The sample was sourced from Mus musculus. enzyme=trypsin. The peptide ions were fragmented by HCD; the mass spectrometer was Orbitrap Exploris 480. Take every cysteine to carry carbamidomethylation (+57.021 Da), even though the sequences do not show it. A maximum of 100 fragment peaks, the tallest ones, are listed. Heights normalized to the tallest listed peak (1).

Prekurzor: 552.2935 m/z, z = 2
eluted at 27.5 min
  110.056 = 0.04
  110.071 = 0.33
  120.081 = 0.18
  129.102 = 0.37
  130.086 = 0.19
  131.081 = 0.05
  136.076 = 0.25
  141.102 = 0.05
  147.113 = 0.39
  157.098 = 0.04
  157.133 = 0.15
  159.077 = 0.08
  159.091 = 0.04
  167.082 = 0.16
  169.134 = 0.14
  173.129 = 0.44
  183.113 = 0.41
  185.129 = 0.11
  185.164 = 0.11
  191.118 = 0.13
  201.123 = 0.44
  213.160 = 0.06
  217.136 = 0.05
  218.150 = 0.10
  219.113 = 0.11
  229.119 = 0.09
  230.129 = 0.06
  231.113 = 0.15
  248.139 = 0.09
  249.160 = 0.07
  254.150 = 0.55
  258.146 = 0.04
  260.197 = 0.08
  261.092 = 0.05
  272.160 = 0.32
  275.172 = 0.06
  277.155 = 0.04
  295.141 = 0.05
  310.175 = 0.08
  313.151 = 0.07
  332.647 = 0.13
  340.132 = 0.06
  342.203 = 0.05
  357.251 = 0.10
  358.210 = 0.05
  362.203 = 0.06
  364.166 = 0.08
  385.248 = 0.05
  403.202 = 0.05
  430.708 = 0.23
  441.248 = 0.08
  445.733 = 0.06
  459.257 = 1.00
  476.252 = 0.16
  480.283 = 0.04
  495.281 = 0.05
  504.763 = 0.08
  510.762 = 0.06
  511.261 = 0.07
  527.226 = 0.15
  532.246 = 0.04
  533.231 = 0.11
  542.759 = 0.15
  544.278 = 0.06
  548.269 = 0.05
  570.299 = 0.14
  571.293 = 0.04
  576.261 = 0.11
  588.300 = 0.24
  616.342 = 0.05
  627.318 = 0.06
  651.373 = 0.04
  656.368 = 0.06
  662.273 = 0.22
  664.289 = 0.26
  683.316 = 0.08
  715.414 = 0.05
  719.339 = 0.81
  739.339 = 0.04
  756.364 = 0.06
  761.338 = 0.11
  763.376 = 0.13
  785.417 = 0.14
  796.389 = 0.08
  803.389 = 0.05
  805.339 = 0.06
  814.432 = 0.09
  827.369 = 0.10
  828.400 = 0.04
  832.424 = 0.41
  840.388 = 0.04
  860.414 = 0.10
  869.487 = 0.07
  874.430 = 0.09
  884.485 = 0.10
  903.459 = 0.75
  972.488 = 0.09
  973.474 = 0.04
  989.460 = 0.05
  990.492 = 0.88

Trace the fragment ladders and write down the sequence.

Precursor: m/z 552.2935; charge: 2+; neutral mass: 1102.572 Da.

The y series goes from the C-terminus, and its starting value is water plus a proton (19.018):
y1 147.113: +128.095 = K
y2 275.172: +128.059 = Q
y3 362.203: +87.031 = S
y4 459.257: +97.054 = P
y5 588.300: +129.043 = E
y6 719.339: +131.039 = M
y7 832.424: +113.085 = L/I
y8 903.459: +71.035 = A
y9 990.492: +87.033 = S
The whole peptide (MH+) lies 113.09 above the last y ion, matching L/I

The b series goes from the N-terminus, and its starting value is a proton (1.007):
b2 201.123: +200.116 = a mass that would fit L/I + S, or T + V
b3 272.160: +71.037 = A
b4 385.248: +113.088 = L/I

Matched to ISALMEPSQK, 1102.569 Da calc. The mass differences alone cannot distinguish L from I.

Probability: 99%
Fragment ions: y1-H2O = 129.102; y1-NH3 = 130.086; int(SA-CO) = 131.081; y1 = 147.113; int(AL-CO) = 157.133; int(SA) = 159.077; a2 = 173.129; b2-H2O = 183.113; int(AL) = 185.129; b2 = 201.123; b3-H2O = 254.150; y2-NH3 = 258.146; int(ME) = 261.092; b3 = 272.160; y2 = 275.172; int(PSQ-H2O) = 295.141; int(PSQ) = 313.151; a4 = 357.251; y3 = 362.203; b4 = 385.248; int(SALM) = 403.202; y4-H2O = 441.248; y4 = 459.257; y5 = 588.300; b6-H2O = 627.318; y6 = 719.339; y7 = 832.424; y8 = 903.459; y9-H2O = 972.488; y9-NH3 = 973.474; y9 = 990.492